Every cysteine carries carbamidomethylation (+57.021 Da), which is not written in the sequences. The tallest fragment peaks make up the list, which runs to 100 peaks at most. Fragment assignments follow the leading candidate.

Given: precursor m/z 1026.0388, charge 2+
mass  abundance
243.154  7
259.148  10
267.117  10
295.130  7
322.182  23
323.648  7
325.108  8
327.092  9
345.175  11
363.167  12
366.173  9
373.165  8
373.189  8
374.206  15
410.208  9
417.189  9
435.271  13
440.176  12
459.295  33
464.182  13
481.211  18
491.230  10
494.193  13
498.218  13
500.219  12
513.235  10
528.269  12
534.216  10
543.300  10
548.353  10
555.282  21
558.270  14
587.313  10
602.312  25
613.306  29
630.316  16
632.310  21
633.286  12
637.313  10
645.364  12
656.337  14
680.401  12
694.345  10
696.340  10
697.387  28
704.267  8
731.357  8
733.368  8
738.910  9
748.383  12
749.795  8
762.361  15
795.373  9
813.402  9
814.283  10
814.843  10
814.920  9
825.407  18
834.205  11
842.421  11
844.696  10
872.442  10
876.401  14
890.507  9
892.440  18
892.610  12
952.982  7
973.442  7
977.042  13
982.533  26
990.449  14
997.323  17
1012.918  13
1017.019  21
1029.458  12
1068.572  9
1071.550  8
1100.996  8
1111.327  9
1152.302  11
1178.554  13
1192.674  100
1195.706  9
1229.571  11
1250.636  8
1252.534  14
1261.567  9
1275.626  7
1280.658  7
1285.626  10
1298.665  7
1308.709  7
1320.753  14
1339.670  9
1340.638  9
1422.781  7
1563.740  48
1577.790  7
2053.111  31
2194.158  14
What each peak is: 322.182: y(2); 345.175: a(4); 373.165: b(4); 435.271: y(3); 548.353: y(4); 602.312: a(7); 630.316: b(7); 731.357: b(8); 982.533: y(8); 1017.019: precursor-H2O++; 1192.674: y(10); 1320.753: y(11)
Proposed sequence: GESVGSITQPLPSSYLIFR
Conf.: probable, 90%
Molecular formula: C93H147N23O29 | Error: -5.1 ppm | Matched intensity: 21% | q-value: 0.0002

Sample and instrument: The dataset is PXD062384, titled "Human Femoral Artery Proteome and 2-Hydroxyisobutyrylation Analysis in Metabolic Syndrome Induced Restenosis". Derived from Homo sapiens. Proteins were proteolysed with trypsin. The data come from timsTOF Pro. The software merged each recognised isotope cluster into one peak at charge 1.